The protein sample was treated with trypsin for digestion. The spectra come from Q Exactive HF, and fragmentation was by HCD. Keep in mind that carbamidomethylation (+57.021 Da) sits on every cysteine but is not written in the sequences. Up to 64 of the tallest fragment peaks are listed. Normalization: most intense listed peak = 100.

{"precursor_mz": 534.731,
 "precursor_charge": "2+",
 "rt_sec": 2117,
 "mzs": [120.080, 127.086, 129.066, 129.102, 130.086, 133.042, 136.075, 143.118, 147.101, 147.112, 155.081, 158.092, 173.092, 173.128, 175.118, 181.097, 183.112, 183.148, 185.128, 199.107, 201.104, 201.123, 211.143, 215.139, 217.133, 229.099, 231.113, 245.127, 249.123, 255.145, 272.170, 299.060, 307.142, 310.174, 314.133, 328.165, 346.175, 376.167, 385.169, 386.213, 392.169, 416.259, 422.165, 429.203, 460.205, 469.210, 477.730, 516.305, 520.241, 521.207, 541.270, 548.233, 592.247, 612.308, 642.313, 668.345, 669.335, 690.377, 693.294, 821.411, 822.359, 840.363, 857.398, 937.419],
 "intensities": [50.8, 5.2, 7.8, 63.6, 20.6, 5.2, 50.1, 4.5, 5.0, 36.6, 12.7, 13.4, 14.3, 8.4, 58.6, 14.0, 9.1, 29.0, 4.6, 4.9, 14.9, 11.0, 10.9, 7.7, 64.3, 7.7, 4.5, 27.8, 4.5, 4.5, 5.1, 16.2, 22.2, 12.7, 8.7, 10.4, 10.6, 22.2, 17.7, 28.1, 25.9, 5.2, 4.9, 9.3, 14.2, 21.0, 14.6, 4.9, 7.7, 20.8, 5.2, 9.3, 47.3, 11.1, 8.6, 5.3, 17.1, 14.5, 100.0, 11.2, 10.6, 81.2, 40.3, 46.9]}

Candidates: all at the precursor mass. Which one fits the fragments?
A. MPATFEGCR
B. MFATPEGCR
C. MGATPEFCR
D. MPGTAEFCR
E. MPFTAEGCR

E.

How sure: 99%
Fragment assignments: 120.080 -> F immonium; 133.042 -> C(cam) immonium; 155.081 -> internal TA-H2O; 158.092 -> y_1-NH3; 173.092 -> internal TA; 175.118 -> y_1; 201.104 -> a_2; 217.133 -> internal PF-CO; 229.099 -> b_2; 231.113 -> internal FT-H2O; 245.127 -> internal PF; 249.123 -> internal FT; 328.165 -> internal PFT-H2O; 346.175 -> internal PFT; 376.167 -> b_3; 392.169 -> y_3; 460.205 -> y_8-H2O 2+; 469.210 -> y_8 2+; 521.207 -> y_4; 592.247 -> y_5; 693.294 -> y_6; 822.359 -> y_7-H2O; 840.363 -> y_7; 937.419 -> y_8